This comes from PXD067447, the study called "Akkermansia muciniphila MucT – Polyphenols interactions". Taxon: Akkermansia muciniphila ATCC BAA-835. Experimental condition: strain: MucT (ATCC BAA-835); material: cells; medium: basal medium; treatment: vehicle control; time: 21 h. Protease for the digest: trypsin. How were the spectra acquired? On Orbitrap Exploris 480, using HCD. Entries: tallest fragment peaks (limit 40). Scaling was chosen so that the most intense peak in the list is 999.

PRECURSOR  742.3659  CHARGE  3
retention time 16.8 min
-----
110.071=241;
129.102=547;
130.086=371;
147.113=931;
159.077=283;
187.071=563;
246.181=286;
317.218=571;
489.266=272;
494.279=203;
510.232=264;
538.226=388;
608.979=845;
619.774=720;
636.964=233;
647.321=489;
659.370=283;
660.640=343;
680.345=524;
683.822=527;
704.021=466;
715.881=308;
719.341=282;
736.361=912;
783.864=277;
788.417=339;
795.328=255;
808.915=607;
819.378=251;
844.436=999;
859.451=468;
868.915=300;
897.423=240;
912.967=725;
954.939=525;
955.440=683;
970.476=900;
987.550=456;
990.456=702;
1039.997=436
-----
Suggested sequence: DAVDHAADRTADKAEAVGDAVK
Estimated probability: 0.99
Could also be: none
Modifications: none
Molecular formula: C91H149N29O36
Precursor mass error: +1.7 ppm
Share of listed intensity explained: 93%
Taxon: Akkermansia muciniphila
Stretches of unproven order: A7-D8, R9-D12
Peak labels:
-----
110.071=241 (H immonium);
129.102=547 (y1-H2O);
130.086=371 (y1-NH3);
147.113=931 (y1);
159.077=283 (a2);
187.071=563 (b2);
246.181=286 (y2);
317.218=571 (y3);
489.266=272 (y5);
494.279=203 (y10 2+);
510.232=264 (a5);
538.226=388 (b5);
608.979=845 (none);
619.774=720 (b12 2+);
636.964=233 (none);
647.321=489 (y19 3+);
659.370=283 (y7);
660.640=343 (none);
680.345=524 (y20 3+);
683.822=527 (b13 2+);
704.021=466 (y21 3+);
715.881=308 (y14 2+);
719.341=282 (b14 2+);
736.361=912 (prec-H2O 3+);
783.864=277 (b15 2+);
788.417=339 (y8);
795.328=255 (b8);
808.915=607 (y16 2+);
819.378=251 (b16 2+);
844.436=999 (y17 2+);
859.451=468 (y9);
868.915=300 (b17 2+);
897.423=240 (b18 2+);
912.967=725 (y18 2+);
954.939=525 (b19 2+);
955.440=683 (b19 2+ iso1);
970.476=900 (y19 2+);
987.550=456 (y10);
990.456=702 (b20 2+);
1039.997=436 (b21 2+)
-----